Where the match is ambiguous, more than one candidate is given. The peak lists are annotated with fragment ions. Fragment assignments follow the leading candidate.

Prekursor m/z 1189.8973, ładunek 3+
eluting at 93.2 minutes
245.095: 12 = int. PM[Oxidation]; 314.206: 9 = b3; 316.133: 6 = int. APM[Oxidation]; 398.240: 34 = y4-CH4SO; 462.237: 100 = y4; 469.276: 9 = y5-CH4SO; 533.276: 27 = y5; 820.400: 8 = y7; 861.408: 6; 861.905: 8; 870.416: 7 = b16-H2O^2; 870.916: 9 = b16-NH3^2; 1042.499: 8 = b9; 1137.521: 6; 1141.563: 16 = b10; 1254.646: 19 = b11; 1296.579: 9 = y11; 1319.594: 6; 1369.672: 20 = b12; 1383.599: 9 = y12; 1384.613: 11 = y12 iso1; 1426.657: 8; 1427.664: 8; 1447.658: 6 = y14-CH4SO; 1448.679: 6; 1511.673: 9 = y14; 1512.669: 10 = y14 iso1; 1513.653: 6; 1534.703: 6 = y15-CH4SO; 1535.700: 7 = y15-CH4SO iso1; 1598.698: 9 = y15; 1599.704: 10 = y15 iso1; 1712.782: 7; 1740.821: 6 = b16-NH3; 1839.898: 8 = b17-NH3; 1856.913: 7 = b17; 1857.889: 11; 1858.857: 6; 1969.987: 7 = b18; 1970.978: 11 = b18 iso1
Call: TIVFNTNHDVLDGTETVISGASC[Carbamidomethyl]TTNC[Propionamide]LAPM[Oxidation]AK
Confidence: 40%
Next best: n/a
Neutral mass: 3566.670 Da

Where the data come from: Source species: Streptococcus mutans serotype C. Sample conditions: material: cytoplasmic membrane; medium: Terleckyj defined medium; genotype: wild type. The proteins were cleaved with trypsin. Instrument of acquisition: Q Exactive HF.